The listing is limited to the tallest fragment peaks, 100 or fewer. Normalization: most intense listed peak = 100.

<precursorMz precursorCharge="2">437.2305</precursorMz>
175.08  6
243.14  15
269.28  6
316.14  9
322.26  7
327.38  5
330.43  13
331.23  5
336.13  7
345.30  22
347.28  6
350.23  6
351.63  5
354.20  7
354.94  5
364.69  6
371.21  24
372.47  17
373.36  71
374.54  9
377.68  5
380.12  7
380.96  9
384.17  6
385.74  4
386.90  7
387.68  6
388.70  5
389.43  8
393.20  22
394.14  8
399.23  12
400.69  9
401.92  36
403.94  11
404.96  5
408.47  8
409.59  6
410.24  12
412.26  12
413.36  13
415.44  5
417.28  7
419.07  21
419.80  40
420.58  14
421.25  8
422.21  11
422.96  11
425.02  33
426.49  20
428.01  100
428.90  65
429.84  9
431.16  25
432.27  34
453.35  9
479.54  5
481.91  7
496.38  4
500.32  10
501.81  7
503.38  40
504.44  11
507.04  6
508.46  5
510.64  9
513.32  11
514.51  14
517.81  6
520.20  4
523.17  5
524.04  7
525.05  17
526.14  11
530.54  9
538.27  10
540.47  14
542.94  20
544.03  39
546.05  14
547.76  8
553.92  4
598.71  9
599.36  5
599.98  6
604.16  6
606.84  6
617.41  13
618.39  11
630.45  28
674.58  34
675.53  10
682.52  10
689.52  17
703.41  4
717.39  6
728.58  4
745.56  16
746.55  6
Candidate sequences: {"GAAGNASGLR": "confident"}
Modified residues: none | Chemical formula: C34H60N14O13 | Intensity explained: 29% | Precursor neutral mass: 872.446 Da | Order not fixed by the main ion series: G1-A2, G8-R10
Identified fragments: 345.30 is y3+ | 432.27 is y4+ | 503.38 is y5+ | 617.41 is y6+ | 674.58 is y7+ | 745.56 is y8+ | 373.36 is y8++ | 371.21 is b5+ | 599.36 is y6-H2O+ | 354.20 is b5-NH3+ | 428.01 is precursor-H2O++ | 504.44 is y5+ 13C | 675.53 is y7+ 13C | 746.55 is y8+ 13C

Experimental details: Species of origin: Selaginella moellendorffii. Sample details: run type: fraction series; material: green tissue; extract: native protein extract, size exclusion chromatography; fraction: SEC fraction 06. Protease: trypsin. MS/MS acquired on Orbitrap Fusion Lumos. Fragment m/z values are accurate only to about 0.5.